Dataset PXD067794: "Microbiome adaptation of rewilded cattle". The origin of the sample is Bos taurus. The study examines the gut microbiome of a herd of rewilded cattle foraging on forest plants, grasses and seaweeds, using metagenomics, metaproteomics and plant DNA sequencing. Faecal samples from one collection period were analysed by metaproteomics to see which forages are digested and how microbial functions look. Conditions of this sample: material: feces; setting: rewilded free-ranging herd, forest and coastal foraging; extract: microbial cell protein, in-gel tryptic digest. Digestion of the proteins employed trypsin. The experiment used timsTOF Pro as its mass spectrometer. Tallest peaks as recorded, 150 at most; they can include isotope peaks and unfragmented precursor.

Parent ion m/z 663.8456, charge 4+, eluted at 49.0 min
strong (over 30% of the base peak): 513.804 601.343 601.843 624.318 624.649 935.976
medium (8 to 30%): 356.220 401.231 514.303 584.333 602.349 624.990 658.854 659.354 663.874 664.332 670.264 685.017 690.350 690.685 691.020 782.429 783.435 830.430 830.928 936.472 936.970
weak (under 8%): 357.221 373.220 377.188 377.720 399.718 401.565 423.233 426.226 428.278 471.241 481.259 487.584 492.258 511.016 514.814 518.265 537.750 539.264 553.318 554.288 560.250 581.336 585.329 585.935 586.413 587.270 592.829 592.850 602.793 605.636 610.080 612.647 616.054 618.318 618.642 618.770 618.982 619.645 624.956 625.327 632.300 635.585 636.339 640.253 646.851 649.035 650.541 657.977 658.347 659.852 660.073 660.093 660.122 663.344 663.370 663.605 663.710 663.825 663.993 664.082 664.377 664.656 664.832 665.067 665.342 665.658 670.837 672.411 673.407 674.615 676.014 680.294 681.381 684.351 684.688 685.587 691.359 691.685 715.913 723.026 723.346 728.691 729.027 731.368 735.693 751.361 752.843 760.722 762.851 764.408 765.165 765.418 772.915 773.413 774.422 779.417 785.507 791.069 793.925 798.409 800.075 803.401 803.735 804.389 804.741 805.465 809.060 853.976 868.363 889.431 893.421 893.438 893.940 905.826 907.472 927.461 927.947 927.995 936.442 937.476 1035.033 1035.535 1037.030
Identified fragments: y10^2 601.343, y16^3+i 624.649, y10^2+i 601.843, y16^3 624.318, y16^2 935.976, y18^3+i 690.685, y16^3+2i 624.990, y16^2+i 936.472, y18^3 690.350, b5 584.333, y10^2+2i 602.349, y10^3 401.231, y18^3+2i 691.020, y16^2+2i 936.970, y11^2 658.854, y11^2+i 659.354, b7 782.429, y14^2+i 830.928, y14^2 830.430, b3 356.220, int(PNDDLD) 670.264, y13^2 772.915, y16^3+3i 625.327, int(LELD) 471.241, y16^2+3i 937.476, y19^3+i 729.027, y10^3+i 401.565, y18^3+3i 691.359, y18^2 1035.033, y13^2+i 773.413, y11^2+2i 659.852, y18^2+i 1035.535, b3+i 357.221, y19^3 728.691, int(PTPNDD) 640.253, b7-H2O 764.408, y10-NH3^2 592.829, b6 681.381, y16-NH3^2 927.461
Proposed peptides:
1) LLELDPTPNDDLDPGTRK[+57.0215]PVSFR (35%)